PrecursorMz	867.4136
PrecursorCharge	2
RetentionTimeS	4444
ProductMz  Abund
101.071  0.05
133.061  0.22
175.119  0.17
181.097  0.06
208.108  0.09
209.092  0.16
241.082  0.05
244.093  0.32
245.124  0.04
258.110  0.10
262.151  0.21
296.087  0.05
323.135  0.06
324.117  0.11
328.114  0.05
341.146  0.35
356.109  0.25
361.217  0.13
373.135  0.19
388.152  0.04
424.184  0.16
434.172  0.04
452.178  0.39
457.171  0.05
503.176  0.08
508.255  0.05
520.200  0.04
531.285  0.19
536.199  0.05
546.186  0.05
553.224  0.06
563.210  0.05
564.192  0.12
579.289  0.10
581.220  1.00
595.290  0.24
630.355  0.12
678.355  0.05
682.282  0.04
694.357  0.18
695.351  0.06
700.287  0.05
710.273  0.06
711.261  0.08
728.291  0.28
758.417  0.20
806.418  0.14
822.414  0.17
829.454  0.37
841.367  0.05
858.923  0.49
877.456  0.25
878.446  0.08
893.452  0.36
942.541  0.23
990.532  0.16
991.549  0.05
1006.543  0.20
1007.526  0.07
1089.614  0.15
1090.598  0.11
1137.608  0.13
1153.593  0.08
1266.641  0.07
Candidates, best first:
#1 QPDQ(-nh3)EFLAQVSM(ox)VSR 70%
Fragment matches:
| m/z | ion |
|---|---|
| 101.071 | a1 |
| 175.119 | y1 |
| 208.108 | b2-H2O |
| 209.092 | b2-NH3 |
| 241.082 | Q(-nh3)E internal |
| 245.124 | y2-NH3 |
| 262.151 | y2 |
| 323.135 | b3-H2O |
| 324.117 | b3-NH3 |
| 341.146 | b3 |
| 356.109 | DQ(-nh3)E internal |
| 361.217 | y3 |
| 388.152 | Q(-nh3)EF internal |
| 424.184 | a4 |
| 434.172 | b4-H2O |
| 452.178 | b4 |
| 503.176 | DQ(-nh3)EF internal |
| 508.255 | y4 |
| 553.224 | a5 |
| 563.210 | b5-H2O |
| 564.192 | b5-NH3 |
| 581.220 | b5 |
| 595.290 | y5 |
| 630.355 | y6-CH4SO |
| 694.357 | y6 |
| 710.273 | b6-H2O |
| 711.261 | b6-NH3 |
| 728.291 | b6 |
| 758.417 | y7-CH4SO |
| 822.414 | y7 |
| 829.454 | y8-CH4SO |
| 841.367 | b7 |
| 893.452 | y8 |
| 942.541 | y9-CH4SO |
| 1006.543 | y9 |

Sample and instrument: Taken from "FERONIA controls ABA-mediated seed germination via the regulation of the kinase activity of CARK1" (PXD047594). Taxonomy: Arabidopsis thaliana. Sample details: material: immunoprecipitated protein; extract: immunoprecipitation, tryptic digest. Enzymatic digestion was performed using trypsin. Run on Q Exactive HF, fragmented with HCD.